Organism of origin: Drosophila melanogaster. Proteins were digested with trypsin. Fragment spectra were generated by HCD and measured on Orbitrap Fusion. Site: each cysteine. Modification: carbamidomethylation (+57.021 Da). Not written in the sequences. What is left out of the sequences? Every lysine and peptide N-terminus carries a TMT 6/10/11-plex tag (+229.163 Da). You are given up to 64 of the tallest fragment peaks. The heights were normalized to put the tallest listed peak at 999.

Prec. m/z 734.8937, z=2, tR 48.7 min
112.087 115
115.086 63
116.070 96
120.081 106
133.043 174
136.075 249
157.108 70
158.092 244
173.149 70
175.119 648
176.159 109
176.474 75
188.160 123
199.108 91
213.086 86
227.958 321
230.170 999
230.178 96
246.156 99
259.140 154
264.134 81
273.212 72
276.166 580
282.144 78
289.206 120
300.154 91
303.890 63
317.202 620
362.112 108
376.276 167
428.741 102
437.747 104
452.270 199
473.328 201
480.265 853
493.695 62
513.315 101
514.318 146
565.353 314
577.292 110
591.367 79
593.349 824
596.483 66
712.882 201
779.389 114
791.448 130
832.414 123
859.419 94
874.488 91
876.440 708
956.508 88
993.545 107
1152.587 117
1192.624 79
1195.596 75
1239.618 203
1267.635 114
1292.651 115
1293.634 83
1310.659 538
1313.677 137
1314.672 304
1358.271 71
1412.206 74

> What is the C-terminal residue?
Arginine, symbol R.

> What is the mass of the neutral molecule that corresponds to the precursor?
Using (m/z − 1.00728) × 2, the mass is 1467.773 Da.

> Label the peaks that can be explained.
175.119: y1
276.166: y2
577.292: y5
779.389: y7
876.440: y8
1152.587: y10
317.202: b1
480.265: b2
593.349: b3
791.448: b5
993.545: b7
157.108: y1-H2O
158.092: y1-NH3
259.140: y2-NH3
859.419: y8-NH3
874.488: b6-H2O
289.206: a1
452.270: a2
565.353: a3
199.108: PT internal
282.144: PTT-H2O internal
300.154: PTT internal
112.087: immonium R-NH3
136.075: immonium Y
230.170: intact tag

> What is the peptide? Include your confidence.
SYLPTTTAETR, probability 99%

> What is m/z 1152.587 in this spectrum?
m/z 1152.587 is due to y10, that is, the last 10 residues (YLPTTTAETR), charge 1+.

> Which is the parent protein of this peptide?
Uncharacterized protein, isoform D (Dmel\CG8478, E1JIH4), residues 288 to 298; the same sequence is also encoded elsewhere (other genes: 1).